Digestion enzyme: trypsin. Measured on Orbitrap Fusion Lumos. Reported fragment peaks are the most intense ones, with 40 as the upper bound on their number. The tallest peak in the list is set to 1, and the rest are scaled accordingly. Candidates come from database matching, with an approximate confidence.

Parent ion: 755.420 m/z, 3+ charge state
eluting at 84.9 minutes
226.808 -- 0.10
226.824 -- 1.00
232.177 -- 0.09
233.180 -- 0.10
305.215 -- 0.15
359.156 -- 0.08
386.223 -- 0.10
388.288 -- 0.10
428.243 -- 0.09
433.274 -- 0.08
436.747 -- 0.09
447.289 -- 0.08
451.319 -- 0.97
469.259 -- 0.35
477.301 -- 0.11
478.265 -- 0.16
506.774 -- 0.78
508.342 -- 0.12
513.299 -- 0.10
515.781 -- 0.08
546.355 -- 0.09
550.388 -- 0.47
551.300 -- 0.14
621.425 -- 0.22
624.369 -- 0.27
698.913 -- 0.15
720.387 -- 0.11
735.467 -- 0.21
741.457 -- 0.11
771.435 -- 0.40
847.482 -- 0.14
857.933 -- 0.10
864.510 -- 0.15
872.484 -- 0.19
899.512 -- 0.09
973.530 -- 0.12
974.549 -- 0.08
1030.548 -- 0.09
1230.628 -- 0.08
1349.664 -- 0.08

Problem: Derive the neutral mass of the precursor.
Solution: The m/z less the proton mass (1.00728), all multiplied by 3, is 2263.238 Da.

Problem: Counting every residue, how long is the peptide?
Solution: Number of residues: 16.

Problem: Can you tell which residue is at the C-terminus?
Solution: Lysine, K.

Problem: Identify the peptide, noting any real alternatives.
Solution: (tmtpro)-TAFFTTGAEAVENAVK(tmtpro) 0.99

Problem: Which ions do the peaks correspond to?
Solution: 451.319 = y1, 550.388 = y2, 621.425 = y3, 735.467 = y4, 864.510 = y5, 477.301 = b2, 624.369 = b3, 771.435 = b4, 872.484 = b5, 973.530 = b6, 1030.548 = b7, 1230.628 = b9, 847.482 = y5-NH3, 359.156 = TGAE internal, 305.215 = tag ion

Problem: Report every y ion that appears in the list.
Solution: y1, y2, y3, y4 and y5.